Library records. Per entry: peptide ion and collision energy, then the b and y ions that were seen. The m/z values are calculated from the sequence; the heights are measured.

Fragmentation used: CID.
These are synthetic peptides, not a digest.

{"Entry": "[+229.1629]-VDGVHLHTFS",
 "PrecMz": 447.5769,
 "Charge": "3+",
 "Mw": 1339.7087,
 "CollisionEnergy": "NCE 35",
 "mz_array": [253.118,329.239,354.166,369.211,371.188,420.722,425.753,444.266,494.282,501.287,544.806,600.355,604.309,618.340,741.368,850.498],
 "intensity_array": [129,48,32,145,113,32,48,32,483,48,999,113,81,258,32,32],
 "annotation": ["y2","b1","y3","b5²⁺","y6²⁺","y7²⁺","b6²⁺","b2","b7²⁺","b3","b8²⁺","b4","y5","b9²⁺","y6","b6"]}

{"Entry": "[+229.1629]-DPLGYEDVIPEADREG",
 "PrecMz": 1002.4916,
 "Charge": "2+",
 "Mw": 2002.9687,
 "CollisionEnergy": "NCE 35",
 "mz_array": [345.197,361.183,442.250,476.210,547.247,555.334,612.355,676.290,773.342,775.419,781.870,830.397,886.427,900.454,904.461,964.976,985.495,1019.488,1100.522,1118.557,1229.564,1231.641,1392.628,1449.649,1457.736,1528.773,1562.733,1643.800,1659.786],
 "intensity_array": [519,220,40,20,210,110,130,40,999,180,20,40,270,180,200,180,569,919,250,509,150,759,110,210,100,10,30,140,969],
 "annotation": ["b1","y3","b2","y4","y5","b3","b4","y6","y7","b5","y14²⁺","y15²⁺","y8","b14²⁺","b6","b15²⁺","y9","b7","y10","b8","y11","b9","y12","y13","b11","b12","y14","b13","y15"]}

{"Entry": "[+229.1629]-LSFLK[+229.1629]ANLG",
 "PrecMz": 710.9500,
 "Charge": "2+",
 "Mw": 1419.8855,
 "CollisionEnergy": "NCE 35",
 "mz_array": [343.254,430.286,524.352,559.871,577.355,616.892,673.434,690.439,731.461,844.545,991.614,1047.697,1078.646,1118.734],
 "intensity_array": [200,170,480,260,210,999,569,190,210,250,190,30,400,20],
 "annotation": ["b1","b2","b5²⁺","b6²⁺","b3","b7²⁺","b8²⁺","b4","y5","y6","y7","b5","y8","b6"]}

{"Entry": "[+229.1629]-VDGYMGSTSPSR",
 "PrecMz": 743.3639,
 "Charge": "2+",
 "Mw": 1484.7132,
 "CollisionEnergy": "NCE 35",
 "mz_array": [262.151,329.239,346.172,359.204,444.266,446.236,501.287,547.283,634.315,664.350,691.337,795.391,822.377,852.412,939.444,985.441,1040.492,1042.462,1127.524,1157.489,1224.577,1311.609],
 "intensity_array": [20,170,20,80,999,100,100,40,20,200,190,110,100,60,130,80,80,989,280,310,20,100],
 "annotation": ["y2","b1","y7²⁺","y3","b2","y4","b3","y5","y6","b4","y7","b5","y8","b6","b7","y9","b8","y10","b9","y11","b10","b11"]}

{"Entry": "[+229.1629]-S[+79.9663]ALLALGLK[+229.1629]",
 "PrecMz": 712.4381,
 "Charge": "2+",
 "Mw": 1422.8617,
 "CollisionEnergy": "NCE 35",
 "mz_array": [376.276,397.169,468.206,489.360,546.381,581.290,659.465,694.374,730.502,765.411,843.586,878.495,935.516,956.671,1027.708,1048.600],
 "intensity_array": [440,220,40,220,999,390,699,599,949,420,639,420,120,260,470,160],
 "annotation": ["y1","b1","b2","y2","y3","b3","y4","b4","y5","b5","y6","b6","b7","y7","y8","b8"]}

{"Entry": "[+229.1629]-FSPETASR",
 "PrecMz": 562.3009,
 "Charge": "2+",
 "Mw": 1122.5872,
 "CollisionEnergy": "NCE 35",
 "mz_array": [175.119,262.151,333.188,374.185,377.239,434.236,464.271,660.331,690.366,747.363,791.414,862.451,949.483],
 "intensity_array": [130,30,40,10,340,959,440,400,999,559,250,310,310],
 "annotation": ["y1","y2","y3","y7²⁺","b1","y4","b2","y6","b4","y7","b5","b6","b7"]}

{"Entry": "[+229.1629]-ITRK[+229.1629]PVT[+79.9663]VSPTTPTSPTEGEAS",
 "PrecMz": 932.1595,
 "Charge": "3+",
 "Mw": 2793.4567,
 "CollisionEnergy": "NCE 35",
 "mz_array": [343.254,444.302,479.334,492.194,527.860,577.395,593.241,600.403,667.902,690.294,717.436,760.952,777.326,809.478,860.002,878.374,910.526,957.661,959.052,975.427,1009.576,1053.092,1054.714,1076.474,1101.619,1152.142,1153.782,1176.088,1177.522,1216.664,1226.612,1245.174,1274.575,1309.696,1334.796,1361.607,1433.865,1520.897],
 "intensity_array": [20,10,60,30,10,70,50,30,50,170,40,30,130,40,340,140,100,210,20,190,400,999,10,40,40,40,20,20,20,70,10,10,70,30,10,10,30,50],
 "annotation": ["b1","b2","b4²⁺","y5","b5²⁺","b6²⁺","y6","b3","b7²⁺","y7","b8²⁺","b9²⁺","y8","b10²⁺","b11²⁺","y9","b12²⁺","b4","b13²⁺","y10","b14²⁺","b15²⁺","b5","y11","b16²⁺","b17²⁺","b6","y20²⁺","y12","b18²⁺","y21²⁺","b19²⁺","y13","b20²⁺","b7","y14","b8","b9"]}

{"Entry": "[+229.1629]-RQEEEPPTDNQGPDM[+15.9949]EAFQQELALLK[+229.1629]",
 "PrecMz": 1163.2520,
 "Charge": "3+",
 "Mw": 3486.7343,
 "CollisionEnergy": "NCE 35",
 "mz_array": [376.276,386.271,451.232,489.360,499.759,522.337,598.809,602.444,643.372,656.323,673.481,713.344,772.415,777.373,786.565,805.884,854.410,901.458,911.924,915.608,939.498,968.008,985.442,998.510,1032.038,1043.666,1049.963,1085.481,1089.059,1095.563,1146.573,1171.725,1196.611,1223.045,1245.623,1287.074,1294.149,1311.638,1318.793,1351.596,1358.671,1389.830,1408.138,1425.681,1443.656,1500.198,1518.873,1551.742,1553.739,1556.740,1610.761,1665.908,1822.840,1877.988,1935.010],
 "intensity_array": [186,23,46,209,46,23,23,139,116,790,186,23,163,70,139,70,70,906,859,163,70,70,70,70,70,186,256,163,232,23,186,93,46,116,46,93,999,465,163,163,46,186,93,93,186,93,46,23,163,209,70,441,46,23,46],
 "annotation": ["y1","b1","b5²⁺","y2","b6²⁺","y7²⁺","b8²⁺","y3","b3","b9²⁺","y4","b10²⁺","b4","b11²⁺","y5","b12²⁺","b13²⁺","b5","b14²⁺","y6","y14²⁺","y15²⁺","b15²⁺","b6","y16²⁺","y7","b16²⁺","b17²⁺","y17²⁺","b7","y18²⁺","y8","b8","b19²⁺","y20²⁺","b20²⁺","y21²⁺","b9","y9","b21²⁺","y22²⁺","y10","b22²⁺","b10","b23²⁺","b24²⁺","y11","y25²⁺","b11","b25²⁺","b12","y12","b14","y14","y15"]}

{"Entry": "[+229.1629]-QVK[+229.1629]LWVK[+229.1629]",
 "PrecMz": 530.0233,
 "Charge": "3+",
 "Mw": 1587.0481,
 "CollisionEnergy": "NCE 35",
 "mz_array": [188.642,331.215,358.229,376.276,407.781,457.297,464.323,475.344,557.363,566.386,606.897,615.921,661.423,774.508,814.555,927.639,1113.719,1212.787],
 "intensity_array": [48,32,451,806,886,306,999,967,951,516,935,967,693,387,32,64,32,32],
 "annotation": ["y1²⁺","y3²⁺","b1","y1","b3²⁺","b2","b4²⁺","y2","b5²⁺","y5²⁺","b6²⁺","y6²⁺","y3","y4","b3","b4","b5","b6"]}

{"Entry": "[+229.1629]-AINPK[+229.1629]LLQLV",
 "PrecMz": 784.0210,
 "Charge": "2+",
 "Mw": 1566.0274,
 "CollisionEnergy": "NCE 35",
 "mz_array": [301.207,414.291,472.313,491.826,528.334,548.368,585.397,604.910,668.939,725.482,982.645,1039.708,1095.729,1153.751,1208.813,1266.835],
 "intensity_array": [70,80,10,80,120,130,10,260,999,619,10,150,20,110,30,50],
 "annotation": ["b1","b2","y4","b5²⁺","b3","b6²⁺","y5","b7²⁺","b8²⁺","b9²⁺","b5","y7","b6","y8","b7","y9"]}

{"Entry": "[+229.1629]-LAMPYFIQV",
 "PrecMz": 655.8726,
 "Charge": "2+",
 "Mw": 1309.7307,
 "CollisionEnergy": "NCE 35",
 "mz_array": [246.145,343.254,359.229,414.291,506.297,545.332,766.413,805.448,952.516,1065.600],
 "intensity_array": [270,270,108,81,108,405,216,243,864,999],
 "annotation": ["y2","b1","y3","b2","y4","b3","y6","b5","b6","b7"]}

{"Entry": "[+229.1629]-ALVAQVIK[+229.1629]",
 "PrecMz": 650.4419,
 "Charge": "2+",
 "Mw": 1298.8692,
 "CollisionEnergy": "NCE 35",
 "mz_array": [301.207,376.276,414.291,489.360,513.360,584.397,588.428,712.456,716.487,787.524,811.524,886.592,924.608,999.676],
 "intensity_array": [410,619,619,639,819,450,370,490,360,999,529,490,390,330],
 "annotation": ["b1","y1","b2","y2","b3","b4","y3","b5","y4","y5","b6","y6","b7","y7"]}

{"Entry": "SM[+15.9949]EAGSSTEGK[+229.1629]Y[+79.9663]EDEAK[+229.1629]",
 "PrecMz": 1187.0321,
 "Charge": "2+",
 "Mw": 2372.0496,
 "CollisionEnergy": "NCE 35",
 "mz_array": [376.276,435.154,447.313,492.176,576.355,655.808,691.382,739.371,820.425,841.845,854.416,896.330,897.932,899.358,941.448,953.352,963.879,969.959,999.398,1005.477,1063.455,1069.998,1143.516,1310.610,1420.713,1477.734,1553.639,1606.777,1682.682,1707.824,1794.856,1797.709,1926.751,1997.788],
 "intensity_array": [60,20,360,20,999,40,70,460,50,20,310,170,340,30,240,140,50,500,80,350,390,380,290,10,100,539,80,50,60,20,10,190,140,90],
 "annotation": ["y1","b4","y2","b5","y3","b11²⁺","y4","y8²⁺","y5","b13²⁺","y10²⁺","b9","y11²⁺","b14²⁺","y12²⁺","b10","b15²⁺","y13²⁺","b16²⁺","y14²⁺","y6","y15²⁺","y16²⁺","b11","y7","y8","b12","y9","b13","y10","y11","b14","b15","b16"]}